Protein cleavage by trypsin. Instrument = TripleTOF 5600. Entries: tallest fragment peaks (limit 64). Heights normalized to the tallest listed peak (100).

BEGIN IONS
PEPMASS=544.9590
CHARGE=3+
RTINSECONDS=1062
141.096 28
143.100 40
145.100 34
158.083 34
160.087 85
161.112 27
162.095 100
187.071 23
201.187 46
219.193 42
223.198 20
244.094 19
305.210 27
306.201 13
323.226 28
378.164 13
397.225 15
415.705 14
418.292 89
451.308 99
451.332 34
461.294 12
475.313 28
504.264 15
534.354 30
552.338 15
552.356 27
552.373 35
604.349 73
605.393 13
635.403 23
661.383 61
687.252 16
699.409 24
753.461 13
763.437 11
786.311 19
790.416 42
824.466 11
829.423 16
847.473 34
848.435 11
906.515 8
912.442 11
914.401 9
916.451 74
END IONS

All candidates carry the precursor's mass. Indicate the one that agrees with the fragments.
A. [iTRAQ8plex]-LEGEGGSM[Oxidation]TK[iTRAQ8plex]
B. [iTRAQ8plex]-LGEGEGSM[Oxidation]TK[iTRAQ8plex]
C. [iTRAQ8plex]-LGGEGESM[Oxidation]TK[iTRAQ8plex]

[iTRAQ8plex]-LGEGEGSM[Oxidation]TK[iTRAQ8plex], listed as B. Matching the b and y ions to the spectrum gives 5 for A, 7 for B and 5 for C.

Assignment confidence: very strong, 99%
Fragment ions:
- tag ion, 305.210
- b1, 418.292
- y1, 451.308
- b2, 475.313
- y2-H2O, 534.354
- y2, 552.373
- b3, 604.349
- b4, 661.383
- y3, 699.409
- b5, 790.416
- b6-H2O, 829.423
- b7-H2O, 916.451